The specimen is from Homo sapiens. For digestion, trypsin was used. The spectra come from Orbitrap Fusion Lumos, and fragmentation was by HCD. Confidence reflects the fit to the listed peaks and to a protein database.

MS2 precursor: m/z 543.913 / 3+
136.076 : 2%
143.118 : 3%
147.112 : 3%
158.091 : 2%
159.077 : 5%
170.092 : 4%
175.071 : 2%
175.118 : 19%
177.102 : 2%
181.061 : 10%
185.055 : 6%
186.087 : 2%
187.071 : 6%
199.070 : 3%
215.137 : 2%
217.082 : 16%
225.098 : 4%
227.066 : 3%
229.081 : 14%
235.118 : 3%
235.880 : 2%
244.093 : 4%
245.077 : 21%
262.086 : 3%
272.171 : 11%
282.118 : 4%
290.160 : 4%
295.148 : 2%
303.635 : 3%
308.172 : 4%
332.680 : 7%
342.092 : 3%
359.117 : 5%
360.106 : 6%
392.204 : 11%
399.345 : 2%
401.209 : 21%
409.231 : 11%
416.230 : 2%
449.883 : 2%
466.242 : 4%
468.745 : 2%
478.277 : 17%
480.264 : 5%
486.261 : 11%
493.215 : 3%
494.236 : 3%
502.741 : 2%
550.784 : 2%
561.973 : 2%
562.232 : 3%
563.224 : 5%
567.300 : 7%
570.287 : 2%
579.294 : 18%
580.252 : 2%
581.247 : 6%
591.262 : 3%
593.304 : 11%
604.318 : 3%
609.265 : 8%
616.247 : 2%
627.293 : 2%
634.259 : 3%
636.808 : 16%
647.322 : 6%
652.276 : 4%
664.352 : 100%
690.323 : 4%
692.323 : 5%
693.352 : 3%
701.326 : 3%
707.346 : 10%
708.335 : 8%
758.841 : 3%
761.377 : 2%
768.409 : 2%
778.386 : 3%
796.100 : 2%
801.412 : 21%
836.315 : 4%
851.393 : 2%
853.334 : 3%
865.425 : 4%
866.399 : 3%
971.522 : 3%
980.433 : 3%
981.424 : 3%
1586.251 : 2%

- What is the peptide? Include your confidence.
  {"[Acetyl]-ADEDGEGIHPSAPHR": 0.99}

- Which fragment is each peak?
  {"158.09": "y1-NH3", "159.08": "int. SA", "175.12": "y1", "187.07": "int. GE", "217.08": "int. DE-CO", "227.07": "int. DE-H2O", "229.08": "b2", "235.12": "int. HP", "244.09": "int. GEG", "245.08": "int. DE", "295.15": "y2-NH3", "308.17": "int. GIH", "332.68": "y6²⁺", "342.09": "int. DED-H2O", "359.12": "int. DGEG", "360.11": "int. DED", "392.20": "y3-NH3", "401.21": "y7²⁺", "409.23": "y3", "480.26": "y4", "486.26": "y9²⁺", "550.78": "y10²⁺", "567.30": "y5", "570.29": "y11-H2O²⁺", "579.29": "y11²⁺", "636.81": "y12²⁺", "647.32": "y6-NH3", "664.35": "y6", "692.32": "y13-H2O²⁺", "701.33": "y13²⁺", "758.84": "y14²⁺", "801.41": "y7", "971.52": "y9"}